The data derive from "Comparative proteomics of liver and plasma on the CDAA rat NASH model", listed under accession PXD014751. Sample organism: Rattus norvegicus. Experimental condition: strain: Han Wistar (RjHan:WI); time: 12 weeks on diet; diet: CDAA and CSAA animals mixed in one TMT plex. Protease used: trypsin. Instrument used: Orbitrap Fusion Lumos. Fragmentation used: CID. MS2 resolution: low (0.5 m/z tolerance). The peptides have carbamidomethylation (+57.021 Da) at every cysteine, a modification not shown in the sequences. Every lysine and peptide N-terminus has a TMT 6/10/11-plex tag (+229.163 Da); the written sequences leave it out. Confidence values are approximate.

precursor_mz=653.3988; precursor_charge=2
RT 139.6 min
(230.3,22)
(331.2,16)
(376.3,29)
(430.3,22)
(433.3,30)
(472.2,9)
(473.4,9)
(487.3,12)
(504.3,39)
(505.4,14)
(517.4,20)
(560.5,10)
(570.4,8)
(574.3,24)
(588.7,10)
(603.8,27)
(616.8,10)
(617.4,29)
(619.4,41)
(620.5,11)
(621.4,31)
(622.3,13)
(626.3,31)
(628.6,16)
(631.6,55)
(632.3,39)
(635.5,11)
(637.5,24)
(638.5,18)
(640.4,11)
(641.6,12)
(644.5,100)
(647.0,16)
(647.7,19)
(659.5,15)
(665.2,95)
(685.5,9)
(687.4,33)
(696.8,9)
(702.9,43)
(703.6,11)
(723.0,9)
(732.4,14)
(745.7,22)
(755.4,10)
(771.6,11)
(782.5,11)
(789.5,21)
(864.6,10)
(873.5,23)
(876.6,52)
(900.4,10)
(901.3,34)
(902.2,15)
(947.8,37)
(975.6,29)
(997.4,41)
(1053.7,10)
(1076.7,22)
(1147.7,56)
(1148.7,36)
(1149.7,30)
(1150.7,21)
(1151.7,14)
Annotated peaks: {"376.3": "y1 +K", "433.3": "y2 +G", "619.4": "y3 +W", "732.4": "y4 +L", "789.5": "y5 +G", "876.6": "y6 +S", "975.6": "y7 +V", "331.2": "b1 +T", "430.3": "b2 +V", "517.4": "b3 +S", "574.3": "b4 +G", "687.4": "b5 +L", "873.5": "b6 +W", "644.5": "prec-H2O(2+)", "620.5": "y3 iso1"}
Assignment: TVSGLWGK
Match confidence: 0.99
PTMs: only the fixed ones | Elemental formula: C55[13C]8H102N12[15N]2O15 | Monoisotopic mass: 1304.7858 Da | Precursor error: -2.1 ppm | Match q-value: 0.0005 | Source protein: Hemoglobin subunit beta-2 (P11517) | Location: 11-18 | Species: Rattus norvegicus | Peptide ends: one end was not made by the enzyme